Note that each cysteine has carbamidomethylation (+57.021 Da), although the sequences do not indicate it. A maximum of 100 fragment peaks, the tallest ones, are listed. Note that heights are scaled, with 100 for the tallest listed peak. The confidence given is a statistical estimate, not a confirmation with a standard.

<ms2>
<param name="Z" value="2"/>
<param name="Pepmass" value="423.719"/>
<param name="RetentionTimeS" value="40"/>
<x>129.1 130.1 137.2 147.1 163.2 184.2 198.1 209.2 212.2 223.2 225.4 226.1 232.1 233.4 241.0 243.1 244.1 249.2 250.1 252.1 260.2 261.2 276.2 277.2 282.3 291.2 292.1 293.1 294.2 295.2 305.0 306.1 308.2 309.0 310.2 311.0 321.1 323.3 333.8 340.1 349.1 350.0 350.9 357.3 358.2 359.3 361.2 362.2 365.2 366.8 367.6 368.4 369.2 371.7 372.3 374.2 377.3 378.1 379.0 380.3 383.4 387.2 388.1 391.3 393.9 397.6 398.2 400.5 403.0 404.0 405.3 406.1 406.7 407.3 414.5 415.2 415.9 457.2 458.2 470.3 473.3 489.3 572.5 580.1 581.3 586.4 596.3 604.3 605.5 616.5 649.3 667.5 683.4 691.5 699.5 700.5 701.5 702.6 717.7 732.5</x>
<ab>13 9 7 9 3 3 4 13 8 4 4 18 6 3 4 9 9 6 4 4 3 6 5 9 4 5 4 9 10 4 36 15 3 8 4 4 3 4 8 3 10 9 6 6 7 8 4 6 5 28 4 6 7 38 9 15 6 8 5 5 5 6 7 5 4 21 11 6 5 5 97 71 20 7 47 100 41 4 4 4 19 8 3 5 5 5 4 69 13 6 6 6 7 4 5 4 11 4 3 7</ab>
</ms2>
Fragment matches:
| m/z | ion |
|---|---|
| 147.1 | y1 |
| 261.2 | y2 |
| 374.2 | y3 |
| 489.3 | y4 |
| 604.3 | y5 |
| 366.8 | y6^2 |
| 243.1 | b2 |
| 358.2 | b3 |
| 473.3 | b4 |
| 129.1 | y1-H2O |
| 244.1 | y2-NH3 |
| 226.1 | b2-NH3 |
| 414.5 | prec-H2O^2 |
| 605.5 | y5 iso1 |
ID: NKDDLNK
Reliability: confident
PTMs: none
Formula: C34H59N11O14
Calculated monoisotopic mass: 845.4243 Da
Matched intensity: 24%
Cleavages seen: 6 of 6
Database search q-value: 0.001

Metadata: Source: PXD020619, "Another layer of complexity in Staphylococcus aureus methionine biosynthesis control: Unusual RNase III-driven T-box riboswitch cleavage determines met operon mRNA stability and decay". Derived from Staphylococcus aureus subsp. aureus str. Newman. The protein sample was treated with trypsin for digestion. The fragmentation method was CID. The fragment scans are low resolution (about ±0.5 m/z).